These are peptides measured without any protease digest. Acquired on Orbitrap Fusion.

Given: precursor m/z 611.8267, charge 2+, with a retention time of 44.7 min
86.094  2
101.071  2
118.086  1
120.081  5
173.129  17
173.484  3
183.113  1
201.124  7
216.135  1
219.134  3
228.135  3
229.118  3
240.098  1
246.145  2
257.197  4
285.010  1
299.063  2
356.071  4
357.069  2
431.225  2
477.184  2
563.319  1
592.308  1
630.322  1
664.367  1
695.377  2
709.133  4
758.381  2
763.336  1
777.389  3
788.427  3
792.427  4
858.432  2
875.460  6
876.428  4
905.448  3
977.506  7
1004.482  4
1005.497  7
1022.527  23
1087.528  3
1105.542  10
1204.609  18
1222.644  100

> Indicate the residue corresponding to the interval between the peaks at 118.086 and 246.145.
That is a gap of 128.059, so it matches glutamine (Q) (residue mass 128.059).

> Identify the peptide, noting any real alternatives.
SLFSKTQGQQV
Match confidence: very high, 99%

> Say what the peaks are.
118.09 y1+ | 246.15 y2+ | 431.23 y4+ | 788.43 y7+ | 875.46 y8+ | 1022.53 y9+ | 201.12 b2+ | 563.32 b5+ | 664.37 b6+ | 792.43 b7+ | 977.51 b9+ | 228.14 y2-H2O+ | 229.12 y2-NH3+ | 858.43 y8-NH3+ | 1005.50 y9-NH3+ | 183.11 b2-H2O+ | 173.13 a2+ | 1222.64 precursor+ | 101.07 immonium Q | 120.08 immonium F